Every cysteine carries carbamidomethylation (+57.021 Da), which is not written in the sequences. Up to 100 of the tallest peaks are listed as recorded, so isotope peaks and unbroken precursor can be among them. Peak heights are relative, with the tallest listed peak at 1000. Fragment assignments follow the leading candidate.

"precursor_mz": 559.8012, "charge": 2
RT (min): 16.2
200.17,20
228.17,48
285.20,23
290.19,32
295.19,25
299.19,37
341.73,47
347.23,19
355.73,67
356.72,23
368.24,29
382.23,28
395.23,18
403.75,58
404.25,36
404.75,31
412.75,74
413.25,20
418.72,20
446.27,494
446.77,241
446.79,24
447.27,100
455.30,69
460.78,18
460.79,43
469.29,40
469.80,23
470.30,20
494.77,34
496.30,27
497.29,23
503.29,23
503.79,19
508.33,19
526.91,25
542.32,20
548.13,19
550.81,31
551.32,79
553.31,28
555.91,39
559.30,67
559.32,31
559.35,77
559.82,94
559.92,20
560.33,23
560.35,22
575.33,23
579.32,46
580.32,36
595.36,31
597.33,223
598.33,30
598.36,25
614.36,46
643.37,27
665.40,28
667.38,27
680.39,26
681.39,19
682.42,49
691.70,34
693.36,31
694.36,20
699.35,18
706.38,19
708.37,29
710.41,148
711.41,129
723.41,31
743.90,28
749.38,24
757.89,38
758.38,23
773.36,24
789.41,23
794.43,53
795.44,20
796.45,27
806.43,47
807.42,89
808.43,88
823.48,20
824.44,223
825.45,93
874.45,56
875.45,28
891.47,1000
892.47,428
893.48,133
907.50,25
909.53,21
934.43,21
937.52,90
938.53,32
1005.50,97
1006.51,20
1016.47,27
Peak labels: 200.17 -> a2; 228.17 -> b2; 295.19 -> y2; 446.27 -> y7^2; 595.36 -> b5; 680.39 -> y5; 706.38 -> b6-17; 723.41 -> b6; 794.43 -> y6; 795.44 -> y6+i; 806.43 -> b7-18; 807.42 -> b7-17; 824.44 -> b7; 825.45 -> b7+i; 874.45 -> y7-17; 875.45 -> y7-17+i; 891.47 -> y7; 892.47 -> y7+i; 937.52 -> b8; 938.53 -> b8+i; 1005.50 -> y8; 1006.51 -> y8+i
Peptide: LNPNRQTIY
Confidence: confident
Modified residues: none | Monoisotopic mass: 1117.5880 Da | Precursor error: -0.1 ppm | Explained intensity: 47% | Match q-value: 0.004 | Source protein: Cell adhesion molecule 1 (CADM1, Q9BY67) | Position in protein: 77-85 | Taxon: Homo sapiens | Order taken from the database: none

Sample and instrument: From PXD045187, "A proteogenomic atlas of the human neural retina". This one is from Homo sapiens. Proteogenomic atlas of the healthy human neural retina, combining long-read RNA sequencing, whole-genome sequencing and shotgun proteomics to find novel transcript and protein isoforms. Neural retina from three donors without visual impairment was digested with several proteases to maximise coverage and searched against a custom database of predicted novel open reading frames. Recorded for this sample: material: neural retina; clinical group: healthy (no visual impairment). The peptides come from proteins digested with chymotrypsin. The spectra were recorded on timsTOF Pro 2. MS2 resolution: low (0.5 m/z tolerance).